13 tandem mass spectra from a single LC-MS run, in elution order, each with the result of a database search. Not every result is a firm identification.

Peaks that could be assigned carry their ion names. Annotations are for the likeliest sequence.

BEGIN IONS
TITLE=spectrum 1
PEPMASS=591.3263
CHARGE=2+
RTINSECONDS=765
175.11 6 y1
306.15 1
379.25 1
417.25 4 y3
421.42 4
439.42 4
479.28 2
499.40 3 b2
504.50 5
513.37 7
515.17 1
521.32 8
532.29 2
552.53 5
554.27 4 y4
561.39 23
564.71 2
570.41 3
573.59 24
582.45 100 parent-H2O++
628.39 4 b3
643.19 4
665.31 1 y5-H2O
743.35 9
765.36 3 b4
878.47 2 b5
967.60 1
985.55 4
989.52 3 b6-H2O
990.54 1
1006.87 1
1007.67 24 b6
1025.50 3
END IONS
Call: [+229.1629]-LREDLER and a sodium ion in place of a proton (+21.982 Da), position not fixed by the fragments
Posterior probability: 90%

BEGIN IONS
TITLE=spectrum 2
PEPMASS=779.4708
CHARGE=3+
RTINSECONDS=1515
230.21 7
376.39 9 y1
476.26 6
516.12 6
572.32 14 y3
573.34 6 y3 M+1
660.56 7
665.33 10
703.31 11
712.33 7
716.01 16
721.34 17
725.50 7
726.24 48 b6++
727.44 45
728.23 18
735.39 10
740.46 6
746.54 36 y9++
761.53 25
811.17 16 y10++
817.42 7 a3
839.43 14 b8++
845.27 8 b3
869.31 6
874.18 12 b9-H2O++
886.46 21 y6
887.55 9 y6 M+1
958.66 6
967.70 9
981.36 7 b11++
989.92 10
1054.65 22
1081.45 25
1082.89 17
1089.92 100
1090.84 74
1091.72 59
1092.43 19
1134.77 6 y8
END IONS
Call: [+229.1629]-K[+229.1629]EEK[+229.1629]PEVQSPVK[+229.1629] and a sodium ion in place of a proton (+21.982 Da), position not fixed by the fragments
Posterior probability: 90%

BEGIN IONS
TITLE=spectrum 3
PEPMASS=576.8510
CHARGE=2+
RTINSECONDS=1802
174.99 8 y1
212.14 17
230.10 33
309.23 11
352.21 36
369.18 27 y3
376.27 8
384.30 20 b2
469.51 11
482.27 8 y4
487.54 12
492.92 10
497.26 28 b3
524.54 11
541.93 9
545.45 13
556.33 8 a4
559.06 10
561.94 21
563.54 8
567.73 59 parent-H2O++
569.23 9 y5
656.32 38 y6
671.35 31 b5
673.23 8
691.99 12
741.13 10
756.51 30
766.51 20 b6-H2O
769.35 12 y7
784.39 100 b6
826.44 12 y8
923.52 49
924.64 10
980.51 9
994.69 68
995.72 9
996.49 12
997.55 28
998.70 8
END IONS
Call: [+229.1629]-PGLSSLPPR
Posterior probability: 99%
Mods: a TMT 6/10/11-plex tag on the N-terminus | Theoretical neutral mass: 1151.6865 Da

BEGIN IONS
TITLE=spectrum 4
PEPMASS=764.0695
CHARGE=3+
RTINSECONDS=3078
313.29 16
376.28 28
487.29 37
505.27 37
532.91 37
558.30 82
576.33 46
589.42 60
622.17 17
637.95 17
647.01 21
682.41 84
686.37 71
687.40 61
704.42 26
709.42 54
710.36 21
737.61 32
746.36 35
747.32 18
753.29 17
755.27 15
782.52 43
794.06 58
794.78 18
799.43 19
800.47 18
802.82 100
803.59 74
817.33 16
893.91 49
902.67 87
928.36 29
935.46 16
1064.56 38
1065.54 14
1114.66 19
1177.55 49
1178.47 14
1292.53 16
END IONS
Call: none found

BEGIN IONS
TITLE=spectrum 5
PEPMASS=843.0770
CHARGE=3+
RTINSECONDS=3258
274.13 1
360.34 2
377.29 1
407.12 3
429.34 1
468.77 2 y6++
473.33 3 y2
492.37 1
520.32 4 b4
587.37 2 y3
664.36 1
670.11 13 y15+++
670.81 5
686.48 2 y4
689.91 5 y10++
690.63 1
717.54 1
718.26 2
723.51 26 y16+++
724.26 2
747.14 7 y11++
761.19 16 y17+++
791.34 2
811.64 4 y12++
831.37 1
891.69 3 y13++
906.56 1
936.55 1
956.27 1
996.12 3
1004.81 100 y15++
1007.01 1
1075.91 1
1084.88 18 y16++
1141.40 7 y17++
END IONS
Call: FVLC[+57.0215]PEC[+57.0215]ENPETDLHVNPK[+229.1629]
Posterior probability: 99%
Mods: carbamidomethylation on C4, carbamidomethylation on C7 and a TMT 6/10/11-plex tag on K19 | Theoretical neutral mass: 2526.2086 Da

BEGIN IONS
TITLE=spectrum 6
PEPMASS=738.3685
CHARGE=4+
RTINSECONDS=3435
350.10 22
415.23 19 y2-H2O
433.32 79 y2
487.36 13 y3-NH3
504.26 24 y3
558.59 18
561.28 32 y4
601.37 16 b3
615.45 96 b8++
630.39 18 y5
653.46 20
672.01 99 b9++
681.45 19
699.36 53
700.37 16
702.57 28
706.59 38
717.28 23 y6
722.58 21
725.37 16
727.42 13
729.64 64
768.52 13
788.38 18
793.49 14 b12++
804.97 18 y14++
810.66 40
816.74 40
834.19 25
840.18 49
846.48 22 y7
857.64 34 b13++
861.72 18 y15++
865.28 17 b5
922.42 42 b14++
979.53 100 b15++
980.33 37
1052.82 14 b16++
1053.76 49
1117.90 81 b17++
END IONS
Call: [+229.1629]-EIETYHNLLEGGQEDFESS[-18.0106]GAGK[+229.1629]
Posterior probability: 70%
Also possible: [+229.1629]-EIETYHNLLEGGQEDFES[-18.0106]SGAGK[+229.1629] 20%
Positional isomers that this scan does not fully resolve.

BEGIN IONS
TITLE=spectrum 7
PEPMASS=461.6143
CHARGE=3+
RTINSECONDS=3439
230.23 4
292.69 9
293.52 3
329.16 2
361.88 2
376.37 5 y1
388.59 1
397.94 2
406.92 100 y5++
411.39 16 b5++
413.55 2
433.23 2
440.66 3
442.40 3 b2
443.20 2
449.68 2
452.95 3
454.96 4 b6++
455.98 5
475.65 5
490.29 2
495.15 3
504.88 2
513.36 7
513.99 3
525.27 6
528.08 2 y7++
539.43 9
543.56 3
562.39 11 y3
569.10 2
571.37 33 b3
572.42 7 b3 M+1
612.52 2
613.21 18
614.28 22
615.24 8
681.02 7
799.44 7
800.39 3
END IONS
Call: [+229.1629]-VLELDSVK[+229.1629] with a sodium ion in place of a proton (+21.982 Da) (unlocalised)
Posterior probability: 90%

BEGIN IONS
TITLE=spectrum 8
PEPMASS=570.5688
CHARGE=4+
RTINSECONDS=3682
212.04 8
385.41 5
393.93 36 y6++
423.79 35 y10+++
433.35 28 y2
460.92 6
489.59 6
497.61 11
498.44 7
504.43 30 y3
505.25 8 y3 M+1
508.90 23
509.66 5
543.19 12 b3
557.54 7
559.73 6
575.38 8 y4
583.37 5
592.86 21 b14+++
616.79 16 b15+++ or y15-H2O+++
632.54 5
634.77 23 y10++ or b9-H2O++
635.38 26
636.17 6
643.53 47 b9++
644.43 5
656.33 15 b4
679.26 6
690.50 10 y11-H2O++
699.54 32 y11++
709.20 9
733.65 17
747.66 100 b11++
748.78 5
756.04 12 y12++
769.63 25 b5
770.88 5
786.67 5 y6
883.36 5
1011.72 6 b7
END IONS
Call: [+229.1629]-LAELLLEHDAHPNAAGK[+229.1629], carrying a sodium ion in place of a proton (+21.982 Da) at an undetermined site
Posterior probability: 90%

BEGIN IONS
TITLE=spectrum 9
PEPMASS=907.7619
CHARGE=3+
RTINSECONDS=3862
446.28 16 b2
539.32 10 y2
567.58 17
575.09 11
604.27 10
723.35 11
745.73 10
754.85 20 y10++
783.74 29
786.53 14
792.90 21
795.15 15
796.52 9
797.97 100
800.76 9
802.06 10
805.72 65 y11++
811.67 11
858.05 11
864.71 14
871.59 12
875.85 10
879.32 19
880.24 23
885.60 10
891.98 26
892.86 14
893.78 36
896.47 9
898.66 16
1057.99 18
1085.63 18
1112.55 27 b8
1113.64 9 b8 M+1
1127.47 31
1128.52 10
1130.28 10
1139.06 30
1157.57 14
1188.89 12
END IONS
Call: [+229.1629]-DTPENNPDTPFDFTPENYK[+229.1629] with a sodium ion in place of a proton (+21.982 Da) (unlocalised)
Posterior probability: 40%

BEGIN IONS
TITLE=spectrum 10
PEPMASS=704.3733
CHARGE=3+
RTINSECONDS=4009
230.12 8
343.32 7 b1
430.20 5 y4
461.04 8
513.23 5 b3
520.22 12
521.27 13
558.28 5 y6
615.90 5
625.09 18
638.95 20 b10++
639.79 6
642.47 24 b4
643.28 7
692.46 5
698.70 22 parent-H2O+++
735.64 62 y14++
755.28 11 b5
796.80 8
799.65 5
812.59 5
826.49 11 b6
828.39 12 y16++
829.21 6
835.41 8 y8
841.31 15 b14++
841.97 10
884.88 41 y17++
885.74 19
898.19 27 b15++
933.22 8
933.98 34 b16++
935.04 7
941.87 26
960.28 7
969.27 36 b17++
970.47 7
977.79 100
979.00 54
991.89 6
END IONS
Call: [+229.1629]-LLGEIAQGNENYAGIAAR with a sodium ion in place of a proton (+21.982 Da) (unlocalised)
Posterior probability: 90%

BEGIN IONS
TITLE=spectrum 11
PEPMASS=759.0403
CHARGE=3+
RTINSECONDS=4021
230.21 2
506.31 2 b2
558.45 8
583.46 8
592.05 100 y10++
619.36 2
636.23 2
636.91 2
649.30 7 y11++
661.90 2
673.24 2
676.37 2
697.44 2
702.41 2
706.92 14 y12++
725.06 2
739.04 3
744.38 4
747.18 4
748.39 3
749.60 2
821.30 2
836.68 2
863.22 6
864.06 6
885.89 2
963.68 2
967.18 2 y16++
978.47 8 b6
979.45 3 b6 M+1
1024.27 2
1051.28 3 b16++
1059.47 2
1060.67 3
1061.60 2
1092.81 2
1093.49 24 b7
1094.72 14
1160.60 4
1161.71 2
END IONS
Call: [+229.1629]-LYLEDDDPVQAEAYINR and a sodium ion in place of a proton (+21.982 Da), position not fixed by the fragments
Posterior probability: 90%

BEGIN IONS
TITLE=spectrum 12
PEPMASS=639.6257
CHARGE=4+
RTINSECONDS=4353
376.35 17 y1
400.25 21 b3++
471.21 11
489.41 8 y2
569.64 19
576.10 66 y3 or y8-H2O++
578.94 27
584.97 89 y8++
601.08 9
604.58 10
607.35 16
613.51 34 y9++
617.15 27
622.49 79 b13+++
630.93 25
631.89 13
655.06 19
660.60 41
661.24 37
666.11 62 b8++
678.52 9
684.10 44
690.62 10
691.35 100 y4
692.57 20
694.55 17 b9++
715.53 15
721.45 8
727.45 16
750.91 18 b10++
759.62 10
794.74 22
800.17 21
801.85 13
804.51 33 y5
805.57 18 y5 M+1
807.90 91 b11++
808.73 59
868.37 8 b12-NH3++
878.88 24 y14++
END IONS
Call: [+229.1629]-K[+229.1629]VITAFN[-17.0265]DGLNHLDSLK[+229.1629]
Posterior probability: 65%

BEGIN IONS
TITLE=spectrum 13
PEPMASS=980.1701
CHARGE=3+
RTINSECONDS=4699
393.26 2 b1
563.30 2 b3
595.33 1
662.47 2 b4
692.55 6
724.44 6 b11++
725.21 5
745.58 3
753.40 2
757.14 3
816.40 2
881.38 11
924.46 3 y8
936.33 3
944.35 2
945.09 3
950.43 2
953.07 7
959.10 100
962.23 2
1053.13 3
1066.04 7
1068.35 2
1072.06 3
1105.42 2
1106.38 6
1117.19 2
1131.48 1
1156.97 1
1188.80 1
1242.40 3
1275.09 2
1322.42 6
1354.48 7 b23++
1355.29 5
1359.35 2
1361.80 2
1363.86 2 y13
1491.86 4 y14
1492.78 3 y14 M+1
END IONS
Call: [+229.1629]-YVAVM[+15.9949]PPHIGDQPLTGAYTVTLDGR plus a sodium ion in place of a proton (+21.982 Da), site not determined
Posterior probability: 40%

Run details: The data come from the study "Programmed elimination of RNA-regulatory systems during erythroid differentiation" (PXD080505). Organisms in this study: Homo sapiens and Mus musculus. The sample: material: sorted blood reticulocytes; method: TMT multiplexed, SPS-MS3 with FAIMS; fraction: BPRP fraction 08. Enzyme used for proteolysis: trypsin. These are CID spectra. MS2 resolution: low (0.5 m/z tolerance).